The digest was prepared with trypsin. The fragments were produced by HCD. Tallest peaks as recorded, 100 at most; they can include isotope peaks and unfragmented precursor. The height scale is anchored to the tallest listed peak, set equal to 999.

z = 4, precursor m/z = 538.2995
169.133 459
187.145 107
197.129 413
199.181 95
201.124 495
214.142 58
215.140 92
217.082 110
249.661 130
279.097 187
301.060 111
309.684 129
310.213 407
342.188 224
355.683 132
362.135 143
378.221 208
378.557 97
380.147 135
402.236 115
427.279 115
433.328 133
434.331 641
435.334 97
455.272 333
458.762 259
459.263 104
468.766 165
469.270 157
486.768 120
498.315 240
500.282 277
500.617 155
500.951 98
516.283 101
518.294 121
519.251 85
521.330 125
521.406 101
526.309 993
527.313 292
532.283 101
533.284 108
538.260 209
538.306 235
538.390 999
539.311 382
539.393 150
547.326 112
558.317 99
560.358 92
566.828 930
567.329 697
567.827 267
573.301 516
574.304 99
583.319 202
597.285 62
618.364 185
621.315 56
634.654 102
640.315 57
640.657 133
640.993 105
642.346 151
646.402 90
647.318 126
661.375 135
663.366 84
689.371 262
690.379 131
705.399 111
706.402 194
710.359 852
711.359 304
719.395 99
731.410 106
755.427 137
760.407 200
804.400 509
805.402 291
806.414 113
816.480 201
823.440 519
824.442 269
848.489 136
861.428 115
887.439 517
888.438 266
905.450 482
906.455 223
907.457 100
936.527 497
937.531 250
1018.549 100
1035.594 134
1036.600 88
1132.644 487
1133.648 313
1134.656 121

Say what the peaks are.
y_4 = 402.236, y_5 = 516.283, y_6 = 573.301, y_7 = 710.359, y_7^2 = 355.683, y_8 = 823.440, y_9 = 936.527, y_9^2 = 468.766, y_10 = 1035.594, y_10^2 = 518.294, y_11 = 1132.644, y_11^2 = 566.828, y_11^3 = 378.221, y_14^2 = 731.410, b_3 = 342.188, b_4 = 455.272, b_5 = 526.309, b_6 = 689.371, b_7 = 804.400, b_8 = 905.450, y_11-17^2 = 558.317, b_8-18 = 887.439, a_4 = 427.279, a_5 = 498.315, a_6 = 661.375, internal PV-28 = 169.133, internal TL-28 = 187.145, internal PV = 197.129, internal TL = 215.140, internal DT = 217.082, internal YD = 279.097, internal LPV = 310.213, internal YDT-18 = 362.135, internal YDT = 380.147, internal PVLIH = 560.358, y_11^3 iso1 = 378.557, y_9^2 iso1 = 469.270, b_5 iso1 = 527.313, y_11^2 iso1 = 567.329, y_11^2 iso2 = 567.827, y_6 iso1 = 574.304, b_6 iso1 = 690.379, y_7 iso1 = 711.359, b_7 iso1 = 805.402, y_8 iso1 = 824.442, b_8-18 iso1 = 888.438, b_8 iso1 = 906.455, b_8 iso2 = 907.457, y_9 iso1 = 937.531, y_10 iso1 = 1036.600, y_11 iso1 = 1133.648, y_11 iso2 = 1134.656

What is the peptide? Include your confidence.
ARNLAYDTLPVLIHGNGPTK, 0.99

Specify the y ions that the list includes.
y4, y5, y6, y7, y8, y9, y10, y11 and y14.